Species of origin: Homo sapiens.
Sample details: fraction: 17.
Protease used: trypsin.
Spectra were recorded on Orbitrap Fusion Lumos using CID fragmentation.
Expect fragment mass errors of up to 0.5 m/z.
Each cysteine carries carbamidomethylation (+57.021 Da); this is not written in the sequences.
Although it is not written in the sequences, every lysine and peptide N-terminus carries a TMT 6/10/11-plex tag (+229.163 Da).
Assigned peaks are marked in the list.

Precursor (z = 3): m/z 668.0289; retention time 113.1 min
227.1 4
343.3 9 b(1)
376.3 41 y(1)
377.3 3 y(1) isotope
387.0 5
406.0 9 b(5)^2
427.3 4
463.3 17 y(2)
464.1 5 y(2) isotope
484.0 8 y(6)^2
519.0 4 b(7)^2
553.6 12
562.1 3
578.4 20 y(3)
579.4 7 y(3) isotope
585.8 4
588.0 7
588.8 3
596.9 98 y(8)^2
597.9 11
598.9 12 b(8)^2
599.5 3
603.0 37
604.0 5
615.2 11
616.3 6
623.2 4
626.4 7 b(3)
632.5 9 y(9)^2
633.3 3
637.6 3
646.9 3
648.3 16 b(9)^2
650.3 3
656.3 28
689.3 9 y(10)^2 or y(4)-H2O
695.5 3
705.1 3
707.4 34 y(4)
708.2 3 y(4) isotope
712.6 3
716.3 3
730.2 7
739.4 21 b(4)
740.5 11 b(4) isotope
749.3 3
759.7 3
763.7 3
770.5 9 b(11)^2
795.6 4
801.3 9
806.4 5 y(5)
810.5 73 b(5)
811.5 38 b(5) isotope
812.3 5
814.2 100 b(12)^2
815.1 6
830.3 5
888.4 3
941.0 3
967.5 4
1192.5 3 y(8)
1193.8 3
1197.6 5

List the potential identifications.
1. IPWIAPECVEDSK | 0.99

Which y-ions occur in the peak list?
y1, y2, y3, y4, y5, y6, y8 and y9.